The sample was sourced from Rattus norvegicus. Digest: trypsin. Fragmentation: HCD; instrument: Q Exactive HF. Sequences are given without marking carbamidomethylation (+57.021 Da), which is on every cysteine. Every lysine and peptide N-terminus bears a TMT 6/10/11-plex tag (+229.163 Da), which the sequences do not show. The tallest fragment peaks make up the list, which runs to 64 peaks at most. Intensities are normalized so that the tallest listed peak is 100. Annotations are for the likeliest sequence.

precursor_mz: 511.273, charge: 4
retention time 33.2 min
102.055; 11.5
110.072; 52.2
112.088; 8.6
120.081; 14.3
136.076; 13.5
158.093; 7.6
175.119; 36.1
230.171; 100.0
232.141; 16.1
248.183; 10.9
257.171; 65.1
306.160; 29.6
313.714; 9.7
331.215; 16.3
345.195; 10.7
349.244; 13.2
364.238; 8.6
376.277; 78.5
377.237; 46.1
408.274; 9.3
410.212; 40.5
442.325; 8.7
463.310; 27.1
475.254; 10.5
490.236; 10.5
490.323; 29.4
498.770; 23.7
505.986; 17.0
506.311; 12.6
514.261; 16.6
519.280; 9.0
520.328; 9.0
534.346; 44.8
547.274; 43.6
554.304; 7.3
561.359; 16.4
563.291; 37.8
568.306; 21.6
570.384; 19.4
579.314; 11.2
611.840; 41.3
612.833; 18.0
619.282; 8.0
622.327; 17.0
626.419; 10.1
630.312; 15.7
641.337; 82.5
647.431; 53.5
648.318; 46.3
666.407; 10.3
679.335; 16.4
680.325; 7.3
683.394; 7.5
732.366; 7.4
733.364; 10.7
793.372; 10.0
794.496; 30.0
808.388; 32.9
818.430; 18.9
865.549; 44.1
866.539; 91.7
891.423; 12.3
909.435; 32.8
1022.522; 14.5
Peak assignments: 175.119 y1 +R; 331.215 y3^2 +KE; 498.770 y6^2 +YGD; 563.291 y7^2 +E; 612.833 y8^2 +V; 641.337 y9^2 +G; 547.274 b3 +AMD; 648.318 b4 +T; 818.430 b6 +LG; 158.093 y1-17; 630.312 b4-18; 519.280 a3; 102.055 E immonium; 112.088 R-17 immonium; 136.076 Y immonium; 230.171 intact tag
Top candidate: AMDTLGVEYGDKER (99%)
Molecular formula: C82[13C]8H146N20[15N]2O29S
Intensity explained: 30%
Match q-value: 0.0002
Protein match: Guanine nucleotide-binding protein G(o) subunit alpha (Gnao1, P59215)
Protein positions: 87-100
Measured neutral mass: 2041.063 Da
Order not shown by the fragments: A1-D3, Y9-D11, K12-E13